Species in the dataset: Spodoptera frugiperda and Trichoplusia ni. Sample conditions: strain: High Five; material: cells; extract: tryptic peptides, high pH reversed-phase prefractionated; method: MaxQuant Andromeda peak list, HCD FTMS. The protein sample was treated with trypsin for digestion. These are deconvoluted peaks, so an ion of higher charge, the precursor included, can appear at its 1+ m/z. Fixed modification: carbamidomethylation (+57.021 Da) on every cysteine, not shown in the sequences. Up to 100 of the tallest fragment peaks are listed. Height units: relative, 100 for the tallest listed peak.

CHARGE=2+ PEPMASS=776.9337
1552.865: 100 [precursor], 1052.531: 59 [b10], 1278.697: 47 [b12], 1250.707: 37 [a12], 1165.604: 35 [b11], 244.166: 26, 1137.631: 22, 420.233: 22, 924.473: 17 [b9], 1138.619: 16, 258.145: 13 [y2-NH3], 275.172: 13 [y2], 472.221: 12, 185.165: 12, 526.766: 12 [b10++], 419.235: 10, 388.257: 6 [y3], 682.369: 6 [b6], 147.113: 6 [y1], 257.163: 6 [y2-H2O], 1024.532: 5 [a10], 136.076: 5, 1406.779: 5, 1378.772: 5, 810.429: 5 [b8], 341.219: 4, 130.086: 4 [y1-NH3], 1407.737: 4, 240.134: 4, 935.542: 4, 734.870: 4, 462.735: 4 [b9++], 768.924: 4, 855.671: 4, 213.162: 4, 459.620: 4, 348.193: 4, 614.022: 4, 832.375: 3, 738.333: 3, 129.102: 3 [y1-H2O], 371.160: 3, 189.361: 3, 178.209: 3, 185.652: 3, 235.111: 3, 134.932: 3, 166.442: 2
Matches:
#1 (-17.03)-QFGRPLGANQIIQK - 99%
Modifications: cyclisation to pyroglutamate on the N-terminus; Molecular formula: C70H113N21O19; Calculated mass: 1551.8522 Da; Precursor error: +0.4 ppm; Share of listed intensity explained: 65%; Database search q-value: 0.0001; Protein's organism: Trichoplusia ni; Neutral mass: 1551.853 Da